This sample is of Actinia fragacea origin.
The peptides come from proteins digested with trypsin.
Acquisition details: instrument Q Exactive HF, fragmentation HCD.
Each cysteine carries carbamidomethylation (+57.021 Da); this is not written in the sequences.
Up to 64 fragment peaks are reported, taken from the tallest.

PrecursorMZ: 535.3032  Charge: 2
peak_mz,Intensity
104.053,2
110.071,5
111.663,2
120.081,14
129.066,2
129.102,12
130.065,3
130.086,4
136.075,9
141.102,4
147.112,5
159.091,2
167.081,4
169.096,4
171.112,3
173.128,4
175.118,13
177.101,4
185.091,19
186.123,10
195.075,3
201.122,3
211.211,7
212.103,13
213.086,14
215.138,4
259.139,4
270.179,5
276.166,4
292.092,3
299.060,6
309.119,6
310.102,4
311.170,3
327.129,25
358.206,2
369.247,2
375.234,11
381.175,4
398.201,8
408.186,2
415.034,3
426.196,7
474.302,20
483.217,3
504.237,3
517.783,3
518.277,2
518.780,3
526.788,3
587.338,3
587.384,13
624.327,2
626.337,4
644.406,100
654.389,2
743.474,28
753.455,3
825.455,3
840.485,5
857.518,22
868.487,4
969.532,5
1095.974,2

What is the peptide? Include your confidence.
DPNVGLVVTR (99%)

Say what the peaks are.
y6+ (644.406); y7+ (743.474); b3+ (327.129); y8+ (857.518); y4+ (474.302); a2+ (185.091); b2+ (213.086); y5+ (587.384); y1+ (175.118); internal-PN (212.103); y3+ (375.234); a4+ (398.201); b4+ (426.196); b3-H2O+ (309.119); y8-NH3+ (840.485); internal-VGL (270.179); y2+ (276.166); internal-VT-CO (173.128); b3-NH3+ (310.102); y2-NH3+ (259.139); prec-NH3++ (526.788); b2-H2O+ (195.075); internal-VT (201.122); b5+ (483.217); internal-PNV (311.170); internal-GL (171.112); b4-H2O+ (408.186); y3-NH3+ (358.206); internal-VGLV (369.247)